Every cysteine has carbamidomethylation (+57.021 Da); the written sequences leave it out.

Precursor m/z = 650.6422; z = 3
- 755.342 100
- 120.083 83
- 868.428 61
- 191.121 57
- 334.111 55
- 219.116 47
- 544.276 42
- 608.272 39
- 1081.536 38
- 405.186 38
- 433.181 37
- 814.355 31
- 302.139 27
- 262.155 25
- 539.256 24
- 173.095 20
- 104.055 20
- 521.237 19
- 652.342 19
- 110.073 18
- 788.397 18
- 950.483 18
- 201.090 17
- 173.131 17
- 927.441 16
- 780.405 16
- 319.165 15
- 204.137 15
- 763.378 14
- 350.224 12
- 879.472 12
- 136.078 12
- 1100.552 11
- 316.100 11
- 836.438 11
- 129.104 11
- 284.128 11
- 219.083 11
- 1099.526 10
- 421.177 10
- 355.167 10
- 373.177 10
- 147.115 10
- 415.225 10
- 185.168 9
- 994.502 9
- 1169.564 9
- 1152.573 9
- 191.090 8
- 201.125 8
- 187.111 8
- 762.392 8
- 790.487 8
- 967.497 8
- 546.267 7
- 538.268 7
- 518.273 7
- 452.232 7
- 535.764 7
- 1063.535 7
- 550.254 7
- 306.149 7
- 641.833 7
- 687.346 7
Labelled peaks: 147.115 -> y1, 687.346 -> y5, 788.397 -> y6, 1099.526 -> y9-18, 120.083 -> imm F, 136.078 -> imm Y
Assignment: KEETEDTDTLTTEYFK - uncertain

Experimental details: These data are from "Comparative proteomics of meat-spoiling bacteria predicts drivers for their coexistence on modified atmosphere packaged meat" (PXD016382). Sample conditions: material: bacterial cells; medium: meat simulation medium; time: exponential growth phase. Enzyme: trypsin. Fragmentation by HCD; spectra measured on Q Exactive HF-X.